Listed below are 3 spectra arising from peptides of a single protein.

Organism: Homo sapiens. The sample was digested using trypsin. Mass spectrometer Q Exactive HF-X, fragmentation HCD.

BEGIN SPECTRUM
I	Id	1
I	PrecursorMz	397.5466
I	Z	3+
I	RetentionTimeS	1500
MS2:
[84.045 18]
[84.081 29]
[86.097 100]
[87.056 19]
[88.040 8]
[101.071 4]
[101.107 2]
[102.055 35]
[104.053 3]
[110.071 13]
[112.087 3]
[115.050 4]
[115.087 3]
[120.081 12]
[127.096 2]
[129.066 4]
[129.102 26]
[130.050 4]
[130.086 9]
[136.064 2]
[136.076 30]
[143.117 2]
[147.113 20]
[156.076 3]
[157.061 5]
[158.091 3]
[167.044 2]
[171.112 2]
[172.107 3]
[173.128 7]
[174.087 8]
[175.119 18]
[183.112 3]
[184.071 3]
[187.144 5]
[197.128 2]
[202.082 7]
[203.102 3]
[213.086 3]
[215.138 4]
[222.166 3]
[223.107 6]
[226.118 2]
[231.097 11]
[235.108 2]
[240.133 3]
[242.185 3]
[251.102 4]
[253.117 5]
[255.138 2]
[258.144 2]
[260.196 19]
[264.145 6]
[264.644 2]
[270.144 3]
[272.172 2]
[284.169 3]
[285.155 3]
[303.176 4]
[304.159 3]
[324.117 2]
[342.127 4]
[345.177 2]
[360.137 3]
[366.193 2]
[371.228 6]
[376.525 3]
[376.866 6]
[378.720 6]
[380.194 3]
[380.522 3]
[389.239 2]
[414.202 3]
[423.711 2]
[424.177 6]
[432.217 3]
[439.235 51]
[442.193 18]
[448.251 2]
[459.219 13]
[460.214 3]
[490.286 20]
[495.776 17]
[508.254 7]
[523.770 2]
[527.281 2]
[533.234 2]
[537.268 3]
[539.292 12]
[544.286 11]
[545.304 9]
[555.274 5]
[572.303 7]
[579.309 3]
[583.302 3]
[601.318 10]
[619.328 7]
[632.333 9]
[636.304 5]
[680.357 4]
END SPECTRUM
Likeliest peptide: KESNLETELK (prob. 99%)
Identified fragments: imm(E-H2O) 84.05, imm(K-NH3) 84.08, imm(L/I) 86.10, imm(N) 87.06, a1 101.11, imm(E) 102.06, y1-H2O 129.10, y1-NH3 130.09, y1 147.11, b2-H2O 240.13, y2-H2O 242.19, b2 258.14, y2 260.20, internal ETE-H2O 342.13, b3 345.18, internal ETE 360.14, y3-H2O 371.23, y3 389.24, b4-NH3 442.19, b4 459.22, y4 490.29, b5-NH3 555.27, b5 572.30, y5-H2O 601.32, y5 619.33

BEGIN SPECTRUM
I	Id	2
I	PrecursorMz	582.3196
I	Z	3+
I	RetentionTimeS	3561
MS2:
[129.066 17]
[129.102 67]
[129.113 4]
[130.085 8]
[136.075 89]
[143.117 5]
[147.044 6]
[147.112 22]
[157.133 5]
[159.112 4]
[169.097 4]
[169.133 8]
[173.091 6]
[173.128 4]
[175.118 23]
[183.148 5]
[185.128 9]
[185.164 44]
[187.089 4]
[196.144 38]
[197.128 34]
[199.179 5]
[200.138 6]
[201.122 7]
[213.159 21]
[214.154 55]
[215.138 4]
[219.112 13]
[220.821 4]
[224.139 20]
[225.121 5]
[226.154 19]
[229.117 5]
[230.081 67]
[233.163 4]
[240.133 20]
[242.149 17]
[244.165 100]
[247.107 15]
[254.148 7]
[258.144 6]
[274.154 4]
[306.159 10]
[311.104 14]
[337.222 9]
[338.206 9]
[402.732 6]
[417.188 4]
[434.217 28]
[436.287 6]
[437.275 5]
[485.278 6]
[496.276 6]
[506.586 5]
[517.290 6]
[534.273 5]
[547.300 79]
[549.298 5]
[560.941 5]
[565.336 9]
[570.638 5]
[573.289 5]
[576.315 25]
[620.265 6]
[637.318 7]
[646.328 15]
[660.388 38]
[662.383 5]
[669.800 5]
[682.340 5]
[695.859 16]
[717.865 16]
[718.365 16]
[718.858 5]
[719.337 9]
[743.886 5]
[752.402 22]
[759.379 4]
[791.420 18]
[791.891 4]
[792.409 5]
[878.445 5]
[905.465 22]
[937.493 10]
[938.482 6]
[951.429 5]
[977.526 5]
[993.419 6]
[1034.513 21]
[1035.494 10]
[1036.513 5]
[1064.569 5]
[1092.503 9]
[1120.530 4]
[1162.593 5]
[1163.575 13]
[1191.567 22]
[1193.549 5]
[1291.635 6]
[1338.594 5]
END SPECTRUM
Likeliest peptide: QILVEKENMILQMR (prob. 99%)
Identified fragments: imm(R) 129.11, y1 175.12, a2 214.15, b2-H2O 224.14, b2-NH3 225.12, b2 242.15, y4++ 274.15, y2 306.16, b3-H2O 337.22, b3-NH3 338.21, y3-NH3 417.19, y3 434.22, b4-H2O 436.29, b4-NH3 437.28, b9-H2O++ 534.27, y4 547.30, b5-H2O 565.34, y9-NH3++ 573.29, parent-H2O+++ 576.32, y10-H2O++ 637.32, y10++ 646.33, y5 660.39, y11++ 695.86, y12-NH3++ 743.89, y12++ 752.40, y6 791.42, y7 905.47, b8-NH3 937.49, y8 1034.51, y9 1162.59, y10 1291.64

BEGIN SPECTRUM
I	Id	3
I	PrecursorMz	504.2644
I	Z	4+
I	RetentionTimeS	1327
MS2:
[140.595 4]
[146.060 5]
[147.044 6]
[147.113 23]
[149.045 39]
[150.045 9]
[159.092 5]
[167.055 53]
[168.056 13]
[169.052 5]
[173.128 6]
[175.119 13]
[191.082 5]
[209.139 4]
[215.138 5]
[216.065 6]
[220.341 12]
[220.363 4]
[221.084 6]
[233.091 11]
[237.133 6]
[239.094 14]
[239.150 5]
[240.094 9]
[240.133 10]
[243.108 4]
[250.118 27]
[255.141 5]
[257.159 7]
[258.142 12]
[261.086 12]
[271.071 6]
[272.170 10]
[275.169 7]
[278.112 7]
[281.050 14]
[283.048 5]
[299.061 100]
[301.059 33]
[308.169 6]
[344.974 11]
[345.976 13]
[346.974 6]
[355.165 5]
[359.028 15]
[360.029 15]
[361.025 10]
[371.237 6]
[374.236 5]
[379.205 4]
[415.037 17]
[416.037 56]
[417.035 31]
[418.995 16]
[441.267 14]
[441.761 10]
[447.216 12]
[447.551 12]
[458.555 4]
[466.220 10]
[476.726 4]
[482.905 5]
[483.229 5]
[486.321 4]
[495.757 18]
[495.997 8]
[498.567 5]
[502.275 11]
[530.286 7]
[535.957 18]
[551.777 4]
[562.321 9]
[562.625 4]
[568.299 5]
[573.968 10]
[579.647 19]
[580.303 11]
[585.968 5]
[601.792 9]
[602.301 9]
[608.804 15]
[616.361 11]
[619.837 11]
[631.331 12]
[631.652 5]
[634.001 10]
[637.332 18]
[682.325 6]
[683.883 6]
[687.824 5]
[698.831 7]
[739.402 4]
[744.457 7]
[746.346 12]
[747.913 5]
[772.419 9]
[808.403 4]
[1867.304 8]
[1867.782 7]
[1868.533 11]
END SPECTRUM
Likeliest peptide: NYNQQKDIEHKELVQK (prob. 99%)
Identified fragments: y1 147.11, a2 250.12, y2-H2O 257.16, y2-NH3 258.14, b2-NH3 261.09, y2 275.17, b2 278.11, y3 374.24, y7++ 441.27, y9++ 562.32, y14+++ 579.65, y5 616.36, y10++ 619.84, y15+++ 634.00, y11++ 683.88, y12-NH3++ 739.40, y6 744.46, y12++ 747.91
Likely co-fragmented peptide: LGHAEQKDEMVPR, 3+, precursor 503.92. Ions: y1 175.12, y2 272.17, b3 308.17, y3 371.24, b4 379.21, y4 502.28, y6 746.35

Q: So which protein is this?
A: Golgin subfamily A member 4 (GOLGA4, Q13439).